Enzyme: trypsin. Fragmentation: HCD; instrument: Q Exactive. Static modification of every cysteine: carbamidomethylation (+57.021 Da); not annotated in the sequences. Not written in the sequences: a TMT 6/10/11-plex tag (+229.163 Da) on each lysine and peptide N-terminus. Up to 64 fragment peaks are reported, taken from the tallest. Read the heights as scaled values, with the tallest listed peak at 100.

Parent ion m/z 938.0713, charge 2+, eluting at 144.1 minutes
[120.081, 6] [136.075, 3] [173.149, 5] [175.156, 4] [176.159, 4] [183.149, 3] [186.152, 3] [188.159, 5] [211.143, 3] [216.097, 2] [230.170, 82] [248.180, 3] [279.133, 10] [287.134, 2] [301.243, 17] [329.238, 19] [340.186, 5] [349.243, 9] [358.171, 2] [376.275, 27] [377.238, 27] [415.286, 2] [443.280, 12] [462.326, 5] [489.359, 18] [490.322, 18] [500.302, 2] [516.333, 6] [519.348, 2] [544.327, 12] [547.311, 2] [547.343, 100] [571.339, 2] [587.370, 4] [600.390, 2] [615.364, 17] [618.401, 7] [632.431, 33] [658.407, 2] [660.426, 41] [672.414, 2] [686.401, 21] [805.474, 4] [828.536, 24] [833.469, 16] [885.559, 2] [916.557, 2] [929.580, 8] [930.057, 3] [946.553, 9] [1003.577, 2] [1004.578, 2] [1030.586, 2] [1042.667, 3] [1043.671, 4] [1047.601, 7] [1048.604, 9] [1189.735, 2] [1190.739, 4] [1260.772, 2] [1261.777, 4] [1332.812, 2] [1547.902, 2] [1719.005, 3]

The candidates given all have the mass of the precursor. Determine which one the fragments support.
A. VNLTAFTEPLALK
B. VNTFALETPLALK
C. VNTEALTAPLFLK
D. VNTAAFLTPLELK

(D)
Matches (b and y ions) = 4 for A, 6 for B, 5 for C and 16 for D.

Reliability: 99%
Annotation: 120.08 immonium F; 230.17 tag ion; 287.13 internal NTA; 301.24 a1; 329.24 b1; 340.19 internal PLE; 358.17 internal NTAA; 376.28 y1; 415.29 a2; 443.28 b2; 489.36 y2; 516.33 a3; 544.33 b3; 587.37 a4; 600.39 y3-H2O; 615.36 b4; 618.40 y3; 658.41 a5; 686.40 b5; 805.47 a6; 828.54 y5; 833.47 b6; 929.58 y6; 946.55 b7; 1042.67 y7; 1047.60 b8; 1048.60 b8 iso1; 1189.74 y8; 1260.77 y9